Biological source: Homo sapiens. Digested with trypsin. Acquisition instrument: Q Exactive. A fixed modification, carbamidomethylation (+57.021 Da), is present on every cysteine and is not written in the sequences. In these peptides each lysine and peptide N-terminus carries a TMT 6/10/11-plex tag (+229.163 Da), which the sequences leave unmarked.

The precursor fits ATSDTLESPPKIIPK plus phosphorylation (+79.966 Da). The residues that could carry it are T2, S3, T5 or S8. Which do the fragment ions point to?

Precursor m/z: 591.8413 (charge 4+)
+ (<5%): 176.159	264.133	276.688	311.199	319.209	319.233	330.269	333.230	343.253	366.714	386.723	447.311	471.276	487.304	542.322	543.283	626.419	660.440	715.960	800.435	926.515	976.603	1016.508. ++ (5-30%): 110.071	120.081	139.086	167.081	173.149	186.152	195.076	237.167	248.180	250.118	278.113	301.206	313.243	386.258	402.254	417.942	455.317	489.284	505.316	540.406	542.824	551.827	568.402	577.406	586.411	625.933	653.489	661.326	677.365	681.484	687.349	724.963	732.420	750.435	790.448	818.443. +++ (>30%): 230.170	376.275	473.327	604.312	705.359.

Answer: S8 (ATSDTLES[Phospho]PPKIIPK). Localization to S8 is in line with b5 at 705.359 and b6 at 818.443; localization to T5 is not. Evidence: b4 at 604.312, b5 at 705.359 and b6 at 818.443. Fits S8. Does not fit S3. Agreement with b4 at 604.312, b5 at 705.359 and b6 at 818.443 is found for S8 but not for T2.

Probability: 99%
Interpreted peaks: {"230.170": "cleaved tag", "237.167": "y2²⁺", "301.206": "b1", "376.275": "y1", "402.254": "b2", "455.317": "y2-H2O", "471.276": "b3-H2O", "473.327": "y2", "489.284": "b3", "568.402": "y3-H2O", "577.406": "y6²⁺", "586.411": "y3", "604.312": "b4", "625.933": "y7²⁺", "660.440": "y8-H3PO4²⁺", "677.365": "a5", "681.484": "y4-H2O", "687.349": "b5-H2O", "705.359": "b5", "724.963": "y9-H3PO4²⁺", "790.448": "a6", "800.435": "b6-H2O", "818.443": "b6", "1016.508": "b8-H3PO4"}